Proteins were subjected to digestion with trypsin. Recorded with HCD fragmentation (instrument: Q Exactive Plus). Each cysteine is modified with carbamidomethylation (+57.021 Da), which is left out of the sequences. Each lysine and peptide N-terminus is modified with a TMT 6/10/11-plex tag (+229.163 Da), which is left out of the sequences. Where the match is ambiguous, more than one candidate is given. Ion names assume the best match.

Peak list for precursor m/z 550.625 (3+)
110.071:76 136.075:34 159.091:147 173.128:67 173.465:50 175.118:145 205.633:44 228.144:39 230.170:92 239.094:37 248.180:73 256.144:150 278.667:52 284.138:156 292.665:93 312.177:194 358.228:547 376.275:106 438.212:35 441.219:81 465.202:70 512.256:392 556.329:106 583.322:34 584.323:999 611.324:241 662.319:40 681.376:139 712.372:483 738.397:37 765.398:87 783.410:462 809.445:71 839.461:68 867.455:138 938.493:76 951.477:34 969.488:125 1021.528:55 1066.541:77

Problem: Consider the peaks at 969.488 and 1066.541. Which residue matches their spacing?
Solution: Here the gap is 97.053, a match for proline (P) with its residue mass of 97.053.

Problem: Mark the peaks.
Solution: 175.118 -> y1, 312.177 -> y2, 441.219 -> y3, 512.256 -> y4, 611.324 -> y5, 712.372 -> y6, 783.410 -> y7, 969.488 -> y8, 1066.541 -> y9, 358.228 -> b1, 584.323 -> b3, 681.376 -> b4, 867.455 -> b5, 938.493 -> b6, 765.398 -> y7-H2O, 951.477 -> y8-H2O, 1021.528 -> b7-H2O, 556.329 -> a3, 839.461 -> a5, 256.144 -> internal PW-CO, 284.138 -> internal PW, 110.071 -> immonium H, 159.091 -> immonium W, 230.170 -> intact tag

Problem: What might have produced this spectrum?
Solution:
1. QPEPWATVAEHR	0.99

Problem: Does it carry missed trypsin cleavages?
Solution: No, none.

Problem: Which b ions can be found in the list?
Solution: b1, b3, b4, b5 and b6.

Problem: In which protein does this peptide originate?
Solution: Metallo-beta-lactamase domain-containing protein (CTHT_0049470, G0SBA0, Chaetomium thermophilum), residues 323 to 334.